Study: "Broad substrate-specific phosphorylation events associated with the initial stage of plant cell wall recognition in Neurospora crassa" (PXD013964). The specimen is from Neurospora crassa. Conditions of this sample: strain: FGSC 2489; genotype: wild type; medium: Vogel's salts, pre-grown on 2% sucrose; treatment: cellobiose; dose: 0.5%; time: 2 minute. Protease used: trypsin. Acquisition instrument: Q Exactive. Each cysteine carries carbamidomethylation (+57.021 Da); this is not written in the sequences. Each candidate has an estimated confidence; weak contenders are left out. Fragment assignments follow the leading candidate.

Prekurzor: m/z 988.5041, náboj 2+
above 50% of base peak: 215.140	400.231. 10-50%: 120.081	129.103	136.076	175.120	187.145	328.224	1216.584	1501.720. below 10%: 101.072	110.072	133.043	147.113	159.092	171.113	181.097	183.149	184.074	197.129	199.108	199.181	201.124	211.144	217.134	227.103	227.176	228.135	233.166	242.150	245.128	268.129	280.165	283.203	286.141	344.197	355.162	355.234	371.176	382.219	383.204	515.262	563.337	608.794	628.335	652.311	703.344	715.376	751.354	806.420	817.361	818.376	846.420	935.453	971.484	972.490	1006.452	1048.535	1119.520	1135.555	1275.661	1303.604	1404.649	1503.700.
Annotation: 175.120 = y1, 400.231 = y4, 515.262 = y5, 628.335 = y6, 715.376 = y7, 846.420 = y8, 1006.452 = y9, 1119.520 = y10, 1216.584 = y11, 608.794 = y11 2+, 1303.604 = y12, 652.311 = y12 2+, 1404.649 = y13, 1501.720 = y14, 751.354 = y14 2+, 215.140 = b2, 328.224 = b3, 382.219 = y4-H2O, 383.204 = y4-NH3, 197.129 = b2-H2O, 187.145 = a2, 171.113 = int. PT-CO, 181.097 = int. PT-H2O, 183.149 = int. PL-CO, 199.108 = int. PT, 199.181 = int. LL-CO, 201.124 = int. SL, 211.144 = int. PL, 217.134 = int. FP-CO, 227.176 = int. LL, 245.128 = int. FP, 268.129 = int. PTS-H2O, 286.141 = int. PTS, 371.176 = int. PLC, 120.081 = imm F, 133.043 = imm C(cam)
Best match: TLLFPTSPLCMSLDPAGR, probability 99%
PTMs: only the fixed ones
Mass error: +1.5 ppm
Share of listed intensity explained: 73%
Cleavages seen: 14 of 17
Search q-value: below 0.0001
Observed mass: 1974.994 Da
Residues the ladder does not order: T1-L2, P15-G17